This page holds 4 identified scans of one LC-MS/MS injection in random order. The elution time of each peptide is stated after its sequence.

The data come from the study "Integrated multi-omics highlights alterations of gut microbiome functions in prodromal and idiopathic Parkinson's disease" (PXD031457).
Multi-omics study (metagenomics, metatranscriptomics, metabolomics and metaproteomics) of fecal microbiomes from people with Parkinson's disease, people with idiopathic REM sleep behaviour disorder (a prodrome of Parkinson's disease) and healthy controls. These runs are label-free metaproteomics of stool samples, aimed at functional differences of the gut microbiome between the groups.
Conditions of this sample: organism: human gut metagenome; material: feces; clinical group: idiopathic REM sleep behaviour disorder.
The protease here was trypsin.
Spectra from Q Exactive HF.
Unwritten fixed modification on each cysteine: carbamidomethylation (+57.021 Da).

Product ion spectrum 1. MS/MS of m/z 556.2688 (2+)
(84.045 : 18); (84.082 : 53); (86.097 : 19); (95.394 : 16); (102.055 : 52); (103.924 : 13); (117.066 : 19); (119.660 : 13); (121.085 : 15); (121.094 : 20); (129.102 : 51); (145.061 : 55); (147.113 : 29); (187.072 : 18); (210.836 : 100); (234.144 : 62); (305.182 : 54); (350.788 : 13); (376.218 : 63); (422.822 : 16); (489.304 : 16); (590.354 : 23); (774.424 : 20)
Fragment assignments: 84.045 [Imm-E-H2O], 84.082 [Imm-K-NH3], 86.097 [Imm-L/I], 102.055 [Imm-E], 117.066 [a2], 129.102 [y1-H2O], 145.061 [b2], 147.113 [y1], 187.072 [int. GE], 234.144 [y2], 305.182 [y3], 376.218 [y4], 489.304 [y5], 590.354 [y6]
Potential peptides:
#1 SGETM(ox)TIAASK (prob. 0.99)
Elution time: 23.2 minutes

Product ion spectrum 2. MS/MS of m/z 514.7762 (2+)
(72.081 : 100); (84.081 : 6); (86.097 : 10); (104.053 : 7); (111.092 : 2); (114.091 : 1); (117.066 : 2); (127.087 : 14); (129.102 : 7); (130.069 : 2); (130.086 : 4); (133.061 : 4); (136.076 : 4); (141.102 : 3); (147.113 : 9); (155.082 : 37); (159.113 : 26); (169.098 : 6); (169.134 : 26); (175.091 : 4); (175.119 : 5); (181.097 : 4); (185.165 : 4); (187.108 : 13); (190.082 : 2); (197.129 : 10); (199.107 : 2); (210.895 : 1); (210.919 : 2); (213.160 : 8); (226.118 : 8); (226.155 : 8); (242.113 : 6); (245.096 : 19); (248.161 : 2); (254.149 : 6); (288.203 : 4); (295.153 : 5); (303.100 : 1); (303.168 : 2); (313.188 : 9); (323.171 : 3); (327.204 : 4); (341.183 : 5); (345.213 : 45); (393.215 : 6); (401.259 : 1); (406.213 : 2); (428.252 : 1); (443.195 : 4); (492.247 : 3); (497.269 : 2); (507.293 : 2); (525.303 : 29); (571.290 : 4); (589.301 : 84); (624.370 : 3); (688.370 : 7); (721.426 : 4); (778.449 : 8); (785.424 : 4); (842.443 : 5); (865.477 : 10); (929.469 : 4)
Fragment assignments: 72.081 [Imm-V], 84.081 [Imm-K-NH3], 104.053 [Imm-M], 127.087 [int. GP-CO], 129.102 [y1-H2O], 130.086 [y1-NH3], 147.113 [y1], 155.082 [int. GP], 159.113 [a2], 169.098 [b2-H2O], 169.134 [int. PV-CO], 181.097 [int. PT-H2O], 187.108 [b2], 197.129 [int. PV], 199.107 [int. PT], 226.118 [b3-H2O], 242.113 [int. SGP], 245.096 [int. PM(ox)], 248.161 [y2], 254.149 [int. GPV], 295.153 [y5 2+], 313.188 [a4], 323.171 [b4-H2O], 327.204 [y3-H2O], 341.183 [b4], 345.213 [y3], 393.215 [y7 2+], 428.252 [y4-CH4SO], 443.195 [int. PM(ox)PT], 492.247 [y4], 525.303 [y5-CH4SO], 571.290 [y5-H2O], 589.301 [y5], 624.370 [y6-CH4SO], 688.370 [y6], 721.426 [y7-CH4SO], 778.449 [y8-CH4SO], 785.424 [y7], 842.443 [y8], 865.477 [y9-CH4SO], 929.469 [y9]
Potential peptides:
#1 VSGPVPM(ox)PTK (prob. 0.99)
Elution time: 37.4 minutes

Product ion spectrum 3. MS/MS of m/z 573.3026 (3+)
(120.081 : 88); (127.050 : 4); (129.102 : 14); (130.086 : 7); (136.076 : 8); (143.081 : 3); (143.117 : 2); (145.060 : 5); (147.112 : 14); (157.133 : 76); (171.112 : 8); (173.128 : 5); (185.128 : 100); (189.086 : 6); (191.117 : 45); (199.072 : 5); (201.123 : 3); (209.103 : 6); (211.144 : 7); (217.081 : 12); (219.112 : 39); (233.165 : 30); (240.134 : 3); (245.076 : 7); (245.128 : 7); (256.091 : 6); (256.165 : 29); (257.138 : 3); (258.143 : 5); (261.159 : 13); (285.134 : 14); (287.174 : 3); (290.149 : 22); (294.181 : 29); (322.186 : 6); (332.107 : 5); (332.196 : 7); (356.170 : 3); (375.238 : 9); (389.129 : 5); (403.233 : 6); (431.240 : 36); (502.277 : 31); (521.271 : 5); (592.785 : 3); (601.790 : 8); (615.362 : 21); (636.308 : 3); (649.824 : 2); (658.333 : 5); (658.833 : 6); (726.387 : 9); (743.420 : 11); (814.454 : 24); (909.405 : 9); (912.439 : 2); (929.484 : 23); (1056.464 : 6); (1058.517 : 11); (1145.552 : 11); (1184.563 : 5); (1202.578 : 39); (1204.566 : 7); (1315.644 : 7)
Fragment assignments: 120.081 [Imm-F], 127.050 [int. GS-H2O], 129.102 [y1-H2O], 130.086 [y1-NH3], 143.081 [int. AA], 143.117 [int. LG-CO], 145.060 [int. GS], 147.112 [y1], 157.133 [a2], 171.112 [int. LG], 185.128 [b2], 189.086 [int. SE-CO], 191.117 [int. AF-CO], 199.072 [int. SE-H2O], 209.103 [int. AH], 217.081 [int. SE], 219.112 [int. AF], 233.165 [int. FL-CO], 240.134 [int. LGS-H2O], 245.076 [int. ED], 256.165 [b3], 257.138 [int. HF-CO], 258.143 [int. LGS], 261.159 [int. FL], 285.134 [int. HF], 290.149 [int. AAF], 294.181 [y2], 322.186 [int. LAH], 332.107 [int. SED], 332.196 [int. AFL], 356.170 [int. AHF], 375.238 [a4], 389.129 [int. GSED], 403.233 [b4], 431.240 [y3], 502.277 [y4], 592.785 [y11-H2O 2+], 601.790 [y11 2+], 615.362 [y5], 649.824 [y12-NH3 2+], 658.333 [y12 2+], 658.833 [y12 2+ isotope], 726.387 [y6-NH3], 743.420 [y6], 814.454 [y7], 929.484 [y8], 1058.517 [y9], 1145.552 [y10], 1184.563 [y11-H2O], 1202.578 [y11]
Potential peptides:
#1 LAAFLGSEDAQLAHFK (prob. 0.99)
Elution time: 111.0 minutes

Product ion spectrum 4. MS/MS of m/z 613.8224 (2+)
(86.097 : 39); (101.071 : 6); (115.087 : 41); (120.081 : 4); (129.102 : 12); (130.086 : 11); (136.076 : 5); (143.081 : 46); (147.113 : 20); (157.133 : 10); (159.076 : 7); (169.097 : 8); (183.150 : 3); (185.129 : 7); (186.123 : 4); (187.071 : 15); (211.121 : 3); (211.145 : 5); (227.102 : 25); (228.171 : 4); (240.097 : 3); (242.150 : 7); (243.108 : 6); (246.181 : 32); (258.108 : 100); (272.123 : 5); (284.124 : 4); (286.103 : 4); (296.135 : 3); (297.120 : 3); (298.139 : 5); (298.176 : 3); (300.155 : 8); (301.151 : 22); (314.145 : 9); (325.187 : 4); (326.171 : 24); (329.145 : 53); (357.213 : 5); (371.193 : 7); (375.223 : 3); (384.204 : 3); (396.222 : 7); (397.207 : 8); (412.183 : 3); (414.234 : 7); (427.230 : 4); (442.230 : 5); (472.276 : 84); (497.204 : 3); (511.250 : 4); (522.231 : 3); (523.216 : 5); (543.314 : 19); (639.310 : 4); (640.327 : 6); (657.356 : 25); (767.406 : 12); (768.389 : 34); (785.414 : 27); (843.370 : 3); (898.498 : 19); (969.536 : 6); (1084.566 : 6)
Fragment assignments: 86.097 [Imm-L/I], 101.071 [Imm-Q], 115.087 [a2], 129.102 [y1-H2O], 130.086 [y1-NH3], 143.081 [b2], 147.113 [y1], 157.133 [int. AI-CO], 159.076 [int. AD-CO], 169.097 [int. AP], 185.129 [int. AI], 187.071 [int. AD], 227.102 [int. PE], 228.171 [y2-H2O], 240.097 [b3-H2O], 242.150 [int. IQ], 243.108 [int. QN], 246.181 [y2], 258.108 [b3], 298.139 [int. APE], 300.155 [int. DAI], 301.151 [a4], 314.145 [int. QNA], 326.171 [int. PEV], 329.145 [b4], 357.213 [y3-H2O], 371.193 [int. ADAI], 375.223 [y3], 384.204 [y7-H2O 2+], 397.207 [int. APEV], 412.183 [int. NAPE], 414.234 [a5], 427.230 [int. AIQN], 442.230 [b5], 472.276 [y4], 543.314 [y5], 640.327 [y6-NH3], 657.356 [y6], 767.406 [y7-H2O], 768.389 [y7-NH3], 785.414 [y7], 898.498 [y8], 969.536 [y9], 1084.566 [y10]
Potential peptides:
#1 AADAIQNAPEVK (prob. 0.99)
Elution time: 43.6 minutes